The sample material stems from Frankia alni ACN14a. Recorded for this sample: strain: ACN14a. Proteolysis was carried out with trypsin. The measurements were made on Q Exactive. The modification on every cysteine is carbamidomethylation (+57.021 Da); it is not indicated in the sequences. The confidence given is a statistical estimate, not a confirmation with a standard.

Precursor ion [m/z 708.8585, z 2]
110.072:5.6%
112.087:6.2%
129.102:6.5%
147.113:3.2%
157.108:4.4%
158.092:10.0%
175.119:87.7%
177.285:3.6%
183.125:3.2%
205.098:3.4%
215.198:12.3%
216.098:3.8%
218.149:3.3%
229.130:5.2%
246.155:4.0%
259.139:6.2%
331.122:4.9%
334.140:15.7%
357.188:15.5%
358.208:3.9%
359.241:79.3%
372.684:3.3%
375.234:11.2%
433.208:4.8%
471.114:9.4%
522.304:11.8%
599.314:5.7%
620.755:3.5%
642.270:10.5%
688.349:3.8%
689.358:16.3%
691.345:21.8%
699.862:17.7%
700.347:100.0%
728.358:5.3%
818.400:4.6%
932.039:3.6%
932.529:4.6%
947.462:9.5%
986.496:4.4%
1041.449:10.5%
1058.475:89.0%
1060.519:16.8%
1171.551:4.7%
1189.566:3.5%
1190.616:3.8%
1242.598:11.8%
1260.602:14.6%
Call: RAEIEESGADIAR
Match confidence: firm, 99%
Other possibilities: n/a
Modifications: none | Theoretical neutral mass: 1415.7005 Da | Cleavages seen: 8 of 12 | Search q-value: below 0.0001 | Protein: Spermatogenesis-associated protein 20-like TRX domain-containing protein (FRAAL6208, Q0RCJ3) | Residues: 149-161 | Taxon: Frankia alni | Precursor neutral mass: 1415.702 Da | Stretches of unproven order: I4-E5, S7-D10
Matched peaks:
ion	m/z
immonium R-NH3	112.09
y1-H2O+	157.11
y1-NH3+	158.09
y1+	175.12
SGA internal	216.10
y2-NH3+	229.13
y2+	246.16
SGAD internal	331.12
b3+	357.19
y3+	359.24
b5+	599.31
y7+	689.36
prec-NH3++	700.35
b6+	728.36
y8+	818.40
b10-NH3+	1041.45
b10+	1058.48
y10+	1060.52
b11+	1171.55
y11+	1189.57
b12+	1242.60
y12+	1260.60